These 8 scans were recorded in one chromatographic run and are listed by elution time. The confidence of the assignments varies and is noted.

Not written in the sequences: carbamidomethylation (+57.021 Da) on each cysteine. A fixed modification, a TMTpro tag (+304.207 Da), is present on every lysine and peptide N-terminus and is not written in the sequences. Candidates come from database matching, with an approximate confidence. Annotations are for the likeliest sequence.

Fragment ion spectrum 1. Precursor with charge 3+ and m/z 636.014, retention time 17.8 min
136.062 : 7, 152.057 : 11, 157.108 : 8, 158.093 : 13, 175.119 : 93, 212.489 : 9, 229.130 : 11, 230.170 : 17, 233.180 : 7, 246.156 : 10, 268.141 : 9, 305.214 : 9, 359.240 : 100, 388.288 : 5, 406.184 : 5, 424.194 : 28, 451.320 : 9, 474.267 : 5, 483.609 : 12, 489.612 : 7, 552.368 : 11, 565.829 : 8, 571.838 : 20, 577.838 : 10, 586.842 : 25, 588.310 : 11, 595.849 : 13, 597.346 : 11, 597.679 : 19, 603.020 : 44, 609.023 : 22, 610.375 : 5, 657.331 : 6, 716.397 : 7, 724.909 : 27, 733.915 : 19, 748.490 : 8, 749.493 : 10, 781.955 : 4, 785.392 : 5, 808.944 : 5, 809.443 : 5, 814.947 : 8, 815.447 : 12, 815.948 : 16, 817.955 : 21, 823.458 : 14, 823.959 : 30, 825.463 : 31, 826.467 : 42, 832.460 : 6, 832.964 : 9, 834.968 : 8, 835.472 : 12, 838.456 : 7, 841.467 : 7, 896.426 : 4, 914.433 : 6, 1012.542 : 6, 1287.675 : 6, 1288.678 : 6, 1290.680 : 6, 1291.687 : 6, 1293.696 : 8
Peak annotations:
- y1-H2O, 157.108
- y1-NH3, 158.093
- y1, 175.119
- y2-NH3, 229.130
- y2, 246.156
- cleaved tag, 305.214
- y3, 359.240
- y4, 474.267
- y5, 588.310
- prec-H3PO4^3, 603.020
- b5-H3PO4^2, 610.375
- y6-H3PO4, 657.331
- b7-H3PO4^2, 724.909
- y7-H3PO4, 785.392
- y8-H3PO4, 914.433
Proposed peptides:
1. KREQS[+79.9663]NDIAR picked at isotope +1 - 0.99
Modified residues: phosphorylation on S5
Elemental formula: C64[13C]14H136N21[15N]4O27P
Neutral mass: 1905.020 Da (M+1 peak)
Residues the ladder does not order: K1-S5

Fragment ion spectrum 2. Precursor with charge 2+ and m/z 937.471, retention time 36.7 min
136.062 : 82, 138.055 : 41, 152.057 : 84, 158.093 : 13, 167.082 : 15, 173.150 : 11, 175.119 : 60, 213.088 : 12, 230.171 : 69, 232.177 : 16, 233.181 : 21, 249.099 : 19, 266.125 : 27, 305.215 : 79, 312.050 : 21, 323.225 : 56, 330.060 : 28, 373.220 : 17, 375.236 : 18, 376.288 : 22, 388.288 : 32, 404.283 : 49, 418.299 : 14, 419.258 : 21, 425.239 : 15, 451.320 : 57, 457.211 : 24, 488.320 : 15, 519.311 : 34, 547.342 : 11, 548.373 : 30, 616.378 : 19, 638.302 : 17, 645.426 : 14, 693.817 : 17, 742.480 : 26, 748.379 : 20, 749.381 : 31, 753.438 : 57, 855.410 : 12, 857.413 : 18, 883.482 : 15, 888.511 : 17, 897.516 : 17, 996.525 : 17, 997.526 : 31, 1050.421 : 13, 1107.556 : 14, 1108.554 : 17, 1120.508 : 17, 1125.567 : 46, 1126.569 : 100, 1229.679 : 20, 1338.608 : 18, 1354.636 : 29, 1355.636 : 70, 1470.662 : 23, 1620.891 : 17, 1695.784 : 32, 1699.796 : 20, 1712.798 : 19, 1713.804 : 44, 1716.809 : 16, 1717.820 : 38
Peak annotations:
- y1-NH3, 158.093
- y1, 175.119
- cleaved tag, 305.215
- y3, 375.236
- a1, 376.288
- b1, 404.283
- y4, 488.320
- b2, 519.311
- y5, 616.378
- b4, 748.379
- b4 isotope, 749.381
- y6, 753.438
- y8, 996.525
- y8 isotope, 997.526
- y9-H2O, 1107.556
- y9-H2O isotope, 1108.554
- b7, 1120.508
- y9, 1125.567
- y9 isotope, 1126.569
- y11, 1354.636
- y11 isotope, 1355.636
Proposed peptides:
1. VDNDENEHQLSLR picked at isotope +1 - 0.90
Modified residues: only the fixed ones
Elemental formula: C71[13C]7H126N22[15N]2O29
Neutral mass: 1872.927 Da (M+1 peak)
Residues the ladder does not order: N3-D4, N6-E7, S11-L12

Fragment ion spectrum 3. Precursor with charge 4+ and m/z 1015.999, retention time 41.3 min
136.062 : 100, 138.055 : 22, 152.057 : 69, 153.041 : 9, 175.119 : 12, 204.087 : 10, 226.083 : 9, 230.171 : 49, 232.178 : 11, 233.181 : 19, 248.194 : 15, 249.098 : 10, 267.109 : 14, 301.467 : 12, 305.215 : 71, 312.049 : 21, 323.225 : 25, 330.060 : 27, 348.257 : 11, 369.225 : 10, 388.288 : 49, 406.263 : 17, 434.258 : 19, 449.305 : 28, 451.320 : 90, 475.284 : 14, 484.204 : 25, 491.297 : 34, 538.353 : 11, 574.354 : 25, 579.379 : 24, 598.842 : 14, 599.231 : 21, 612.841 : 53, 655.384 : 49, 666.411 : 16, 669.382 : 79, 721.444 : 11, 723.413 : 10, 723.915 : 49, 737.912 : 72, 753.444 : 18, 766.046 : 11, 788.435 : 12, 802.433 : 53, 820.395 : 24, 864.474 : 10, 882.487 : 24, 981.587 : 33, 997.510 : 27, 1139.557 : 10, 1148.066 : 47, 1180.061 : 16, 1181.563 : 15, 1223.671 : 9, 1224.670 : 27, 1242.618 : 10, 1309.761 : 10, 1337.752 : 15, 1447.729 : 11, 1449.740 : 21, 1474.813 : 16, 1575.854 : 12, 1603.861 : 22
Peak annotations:
- internal-HE-H2O, 249.098
- internal-HE, 267.109
- cleaved tag, 305.215
- a1, 406.263
- b1, 434.258
- y1, 451.320
- internal-PPSSD, 484.204
- b3^2, 491.297
- y2, 579.379
- internal-PPSSDD, 599.231
- b5^2, 612.841
- y3, 666.411
- b6^2, 669.382
- b7^2, 737.912
- y4, 753.444
- b8^2, 802.433
- y5-H2O, 864.474
- y5, 882.487
- b3, 981.587
- y6, 997.510
- y16-H3PO4^2, 1180.061
- y8-H3PO4, 1181.563
- b5, 1224.670
- a6, 1309.761
- b6, 1337.752
- b7, 1474.813
- a8, 1575.854
- b8, 1603.861
Proposed peptides:
1. EKDENLHEPPSSDDM[+15.9949]KS[+79.9663]DDESSQK picked at isotope +1 - 0.65
2. EKDENLHEPPSS[+79.9663]DDM[+15.9949]KSDDESSQK picked at isotope +1 - 0.15
3. EKDENLHEPPS[+79.9663]SDDM[+15.9949]KSDDESSQK picked at isotope +1 - 0.15
Neutral mass: 4059.967 Da (M+1 peak)

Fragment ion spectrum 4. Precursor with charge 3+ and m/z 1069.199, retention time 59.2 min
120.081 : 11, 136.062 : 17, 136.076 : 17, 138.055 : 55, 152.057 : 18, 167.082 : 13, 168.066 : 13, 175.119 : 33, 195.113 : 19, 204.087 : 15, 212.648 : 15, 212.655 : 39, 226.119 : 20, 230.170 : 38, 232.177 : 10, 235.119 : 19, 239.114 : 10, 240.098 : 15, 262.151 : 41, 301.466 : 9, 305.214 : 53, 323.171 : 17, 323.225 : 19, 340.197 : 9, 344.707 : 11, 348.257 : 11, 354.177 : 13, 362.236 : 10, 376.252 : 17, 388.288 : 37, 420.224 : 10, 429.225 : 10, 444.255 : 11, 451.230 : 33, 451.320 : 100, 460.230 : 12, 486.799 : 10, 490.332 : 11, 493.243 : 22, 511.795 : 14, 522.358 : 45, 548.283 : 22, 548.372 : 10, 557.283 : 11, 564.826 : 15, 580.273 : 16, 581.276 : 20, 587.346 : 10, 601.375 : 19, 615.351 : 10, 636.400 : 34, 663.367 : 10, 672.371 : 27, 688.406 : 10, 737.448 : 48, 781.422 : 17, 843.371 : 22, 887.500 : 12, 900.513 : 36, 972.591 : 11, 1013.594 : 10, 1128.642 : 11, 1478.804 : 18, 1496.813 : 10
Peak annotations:
- imm Y, 136.076
- cleaved tag, 305.214
- b4-H3PO4^2, 344.707
- a1, 348.257
- b1, 376.252
- b6-H3PO4^2, 444.255
- y1, 451.320
- b6^2, 493.243
- y2, 522.358
- b8-H3PO4^2, 564.826
- b3-H3PO4, 601.375
- b9-H3PO4^2, 615.351
- y3, 636.400
- b10-H3PO4^2, 672.371
- b4-H3PO4, 688.406
- y4, 737.448
- b6-H3PO4, 887.500
- y5, 900.513
- y6, 1013.594
- b8-H3PO4, 1128.642
Proposed peptides:
1. ARS[+79.9663]SAQLQTNYPSSDNSLYTNAK picked at isotope +1 - 0.70
2. ARSS[+79.9663]AQLQTNYPSSDNSLYTNAK picked at isotope +1 - 0.25
Neutral mass: 3204.575 Da (M+1 peak)

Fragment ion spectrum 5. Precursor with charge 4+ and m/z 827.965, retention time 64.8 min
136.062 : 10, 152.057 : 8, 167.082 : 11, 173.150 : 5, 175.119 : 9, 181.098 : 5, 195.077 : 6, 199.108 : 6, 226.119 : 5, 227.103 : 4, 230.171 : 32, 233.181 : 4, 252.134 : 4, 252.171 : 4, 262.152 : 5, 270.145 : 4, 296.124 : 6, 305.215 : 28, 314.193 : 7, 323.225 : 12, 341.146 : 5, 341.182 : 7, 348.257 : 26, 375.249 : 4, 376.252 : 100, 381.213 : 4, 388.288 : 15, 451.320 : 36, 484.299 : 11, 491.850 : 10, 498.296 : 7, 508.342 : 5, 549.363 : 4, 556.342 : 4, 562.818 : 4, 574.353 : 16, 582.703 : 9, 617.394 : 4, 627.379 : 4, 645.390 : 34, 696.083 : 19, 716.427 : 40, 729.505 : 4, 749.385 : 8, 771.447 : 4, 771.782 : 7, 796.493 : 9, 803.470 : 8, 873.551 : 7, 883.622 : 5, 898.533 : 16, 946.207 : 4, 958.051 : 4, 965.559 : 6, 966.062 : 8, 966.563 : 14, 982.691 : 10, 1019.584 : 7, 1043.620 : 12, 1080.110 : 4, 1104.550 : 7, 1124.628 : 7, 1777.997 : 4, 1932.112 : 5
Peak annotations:
- internal-PT-H2O, 181.098
- internal-PT, 199.108
- internal-PQ, 226.119
- internal-PE, 227.103
- internal-PTA-H2O, 252.134
- internal-PTA, 270.145
- cleaved tag, 305.215
- internal-PQD, 341.146
- internal-PTAA, 341.182
- a1, 348.257
- b1, 376.252
- y1, 451.320
- y3^2, 491.850
- y4^2, 549.363
- b3-H2O, 556.342
- b3, 574.353
- y7^3, 582.703
- a4, 617.394
- b4-H2O, 627.379
- b4, 645.390
- y10^3, 696.083
- b5, 716.427
- y12^3, 771.447
- y12^3 isotope, 771.782
- y7^2, 873.551
- y2, 883.622
- b7-H3PO4, 898.533
- y3, 982.691
- y10^2, 1043.620
- b9-H3PO4, 1124.628
Proposed peptides:
1. APTAALS[+79.9663]PEPQDSKEDVKK picked at isotope +1 - 0.99
Modified residues: phosphorylation on S7
Elemental formula: C118[13C]28H244N27[15N]8O47P
Neutral mass: 3307.831 Da (M+1 peak)
Residues the ladder does not order: P2-T3, L6-S7, P8-E9, P10-D12, S13-E15

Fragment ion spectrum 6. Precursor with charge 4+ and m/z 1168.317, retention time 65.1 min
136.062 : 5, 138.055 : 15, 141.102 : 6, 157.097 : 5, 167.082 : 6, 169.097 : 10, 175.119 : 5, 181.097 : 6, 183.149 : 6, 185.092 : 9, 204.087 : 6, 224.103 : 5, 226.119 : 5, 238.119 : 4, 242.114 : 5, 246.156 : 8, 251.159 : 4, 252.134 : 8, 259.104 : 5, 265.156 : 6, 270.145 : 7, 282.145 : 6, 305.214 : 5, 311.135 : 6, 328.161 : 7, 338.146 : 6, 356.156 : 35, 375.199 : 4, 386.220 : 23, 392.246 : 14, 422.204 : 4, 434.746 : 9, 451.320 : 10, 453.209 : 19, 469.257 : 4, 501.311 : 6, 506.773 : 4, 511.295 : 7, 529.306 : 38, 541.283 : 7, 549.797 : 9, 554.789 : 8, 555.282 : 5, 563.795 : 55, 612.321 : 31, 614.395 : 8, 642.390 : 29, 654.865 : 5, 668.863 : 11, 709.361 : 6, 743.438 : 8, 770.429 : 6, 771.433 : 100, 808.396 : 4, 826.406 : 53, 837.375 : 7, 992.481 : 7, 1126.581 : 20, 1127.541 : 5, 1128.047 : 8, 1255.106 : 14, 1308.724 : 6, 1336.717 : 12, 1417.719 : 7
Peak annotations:
- y1, 175.119
- b2^2, 265.156
- cleaved tag, 305.214
- b1, 392.246
- a2, 501.311
- b2-H2O, 511.295
- b2, 529.306
- a3, 614.395
- b3, 642.390
- b4, 743.438
Proposed peptides:
1. SHLTKDFQKESLSM[+15.9949]DMELNELESGN[+0.9840]GDEEGVDR picked at isotope +1 - 0.30
2. SHLTKDFQKESLSM[+15.9949]DMELN[+0.9840]ELESGNGDEEGVDR picked at isotope +1 - 0.10
3. SHLTKDFQKESLSMDM[+15.9949]ELNELESGNGDEEGVDR picked at isotope +2 - 0.05
4. SHLTKDFQKESLSM[+15.9949]DMELNELESGNGDEEGVDR picked at isotope +2 - 0.05
Neutral mass: 4669.239 Da (M+1 peak)

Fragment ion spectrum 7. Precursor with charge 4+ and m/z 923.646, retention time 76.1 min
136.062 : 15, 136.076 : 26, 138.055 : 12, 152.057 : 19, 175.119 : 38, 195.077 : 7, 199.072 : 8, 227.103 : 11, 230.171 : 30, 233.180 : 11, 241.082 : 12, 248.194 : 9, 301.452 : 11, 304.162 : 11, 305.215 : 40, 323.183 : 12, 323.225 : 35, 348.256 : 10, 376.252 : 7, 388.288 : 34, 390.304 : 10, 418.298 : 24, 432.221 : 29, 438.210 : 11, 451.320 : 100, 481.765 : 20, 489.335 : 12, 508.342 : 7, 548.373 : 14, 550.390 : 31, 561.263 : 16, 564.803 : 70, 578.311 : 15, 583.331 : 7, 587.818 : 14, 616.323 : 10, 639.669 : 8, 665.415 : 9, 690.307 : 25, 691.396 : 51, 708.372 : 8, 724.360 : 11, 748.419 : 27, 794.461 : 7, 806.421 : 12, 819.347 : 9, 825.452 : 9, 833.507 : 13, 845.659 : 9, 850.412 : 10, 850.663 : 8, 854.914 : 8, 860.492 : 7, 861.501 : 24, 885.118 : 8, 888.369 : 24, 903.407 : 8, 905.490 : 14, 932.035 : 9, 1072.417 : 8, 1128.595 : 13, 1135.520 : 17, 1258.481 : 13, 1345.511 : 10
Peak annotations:
- imm Y, 136.076
- y1, 175.119
- y2, 304.162
- cleaved tag, 305.215
- a1, 390.304
- b1, 418.298
- y3, 432.221
- b6^2, 481.765
- b2, 489.335
- a3, 548.373
- y4, 561.263
- b8-H3PO4^2, 564.803
- b15^3, 639.669
- y5, 690.307
- b4, 691.396
- b5, 806.421
- y6, 819.347
- y7-H3PO4, 888.369
- b8-H3PO4, 1128.595
Proposed peptides:
1. LASDDRPS[+79.9663]PPRGLVAAYS[+79.9663]GESDS[+79.9663]EEEQER - 0.35
2. LASDDRPS[+79.9663]PPRGLVAAYSGES[+79.9663]DS[+79.9663]EEEQER - 0.30
3. LASDDRPS[+79.9663]PPRGLVAAY[+79.9663]SGESDS[+79.9663]EEEQER - 0.25
Neutral mass: 3690.555 Da

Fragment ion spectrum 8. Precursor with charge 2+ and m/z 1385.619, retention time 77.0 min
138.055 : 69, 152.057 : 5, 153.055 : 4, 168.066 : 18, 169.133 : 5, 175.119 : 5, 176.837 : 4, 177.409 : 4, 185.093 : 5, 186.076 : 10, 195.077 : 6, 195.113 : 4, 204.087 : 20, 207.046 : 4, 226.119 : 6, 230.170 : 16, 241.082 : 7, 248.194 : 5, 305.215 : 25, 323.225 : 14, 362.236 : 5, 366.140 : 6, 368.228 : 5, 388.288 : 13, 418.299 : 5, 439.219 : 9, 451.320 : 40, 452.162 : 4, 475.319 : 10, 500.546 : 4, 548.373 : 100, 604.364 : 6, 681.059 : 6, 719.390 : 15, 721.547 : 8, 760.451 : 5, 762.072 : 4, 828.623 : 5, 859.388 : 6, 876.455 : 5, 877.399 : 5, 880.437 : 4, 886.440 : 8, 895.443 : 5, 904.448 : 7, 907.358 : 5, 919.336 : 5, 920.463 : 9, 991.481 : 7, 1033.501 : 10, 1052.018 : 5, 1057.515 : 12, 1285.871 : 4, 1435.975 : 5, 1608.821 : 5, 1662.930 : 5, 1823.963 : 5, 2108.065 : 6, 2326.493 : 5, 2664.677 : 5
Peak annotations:
- cleaved tag, 305.215
- b1, 362.236
- y1, 451.320
- b2, 475.319
- y2, 548.373
- b3, 604.364
- b4, 719.390
- y4, 760.451
- b6, 920.463
Proposed peptides:
1. GLEDSNIS[+79.9663]Y[+79.9663]GSYEEPDPK picked at isotope +2 - 0.20
2. GLEDSNIS[+79.9663]YGS[+79.9663]YEEPDPK picked at isotope +2 - 0.20
3. GLEDSNISY[+79.9663]GS[+79.9663]YEEPDPK picked at isotope +2 - 0.15
4. GLEDSNISY[+79.9663]GSY[+79.9663]EEPDPK picked at isotope +2 - 0.10
Neutral mass: 2769.223 Da (M+2 peak)

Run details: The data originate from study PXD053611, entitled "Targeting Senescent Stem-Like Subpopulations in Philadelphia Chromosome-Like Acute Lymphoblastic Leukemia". The sample was sourced from Mus musculus. Cleavage enzyme: trypsin. Fragment spectra were generated by HCD and measured on Q Exactive HF.